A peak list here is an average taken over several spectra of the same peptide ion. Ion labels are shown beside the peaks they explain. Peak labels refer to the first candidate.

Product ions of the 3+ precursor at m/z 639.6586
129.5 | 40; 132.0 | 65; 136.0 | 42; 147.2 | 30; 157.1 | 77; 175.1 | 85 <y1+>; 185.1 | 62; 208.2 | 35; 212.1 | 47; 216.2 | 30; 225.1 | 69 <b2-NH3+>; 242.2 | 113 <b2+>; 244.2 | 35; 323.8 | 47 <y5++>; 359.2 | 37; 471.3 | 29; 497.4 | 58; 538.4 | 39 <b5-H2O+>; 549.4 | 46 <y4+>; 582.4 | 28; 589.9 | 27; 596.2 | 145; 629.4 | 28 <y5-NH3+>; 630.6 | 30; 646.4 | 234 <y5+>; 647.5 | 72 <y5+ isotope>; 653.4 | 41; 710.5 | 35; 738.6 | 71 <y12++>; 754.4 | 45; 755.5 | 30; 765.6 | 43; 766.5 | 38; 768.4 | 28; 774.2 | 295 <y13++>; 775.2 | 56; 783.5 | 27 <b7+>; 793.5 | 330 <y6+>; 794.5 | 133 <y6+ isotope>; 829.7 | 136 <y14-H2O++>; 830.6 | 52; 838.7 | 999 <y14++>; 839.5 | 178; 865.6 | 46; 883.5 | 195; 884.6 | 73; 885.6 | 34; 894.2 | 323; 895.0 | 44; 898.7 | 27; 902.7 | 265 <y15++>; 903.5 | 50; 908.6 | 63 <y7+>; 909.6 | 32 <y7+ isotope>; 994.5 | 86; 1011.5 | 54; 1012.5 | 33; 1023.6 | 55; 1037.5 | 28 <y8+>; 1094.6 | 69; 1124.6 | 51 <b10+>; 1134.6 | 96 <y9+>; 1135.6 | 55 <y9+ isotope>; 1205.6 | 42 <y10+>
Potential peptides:
- IQEANRAPEDFPNFIR	0.99
Theoretical neutral mass: 1915.9541 Da; Intensity explained: 58%; Order taken from the database: N5-R6, N13-I15

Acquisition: The specimen is from Zea mays. Dissociation method: HCD. Fragment tolerance: 0.5 m/z.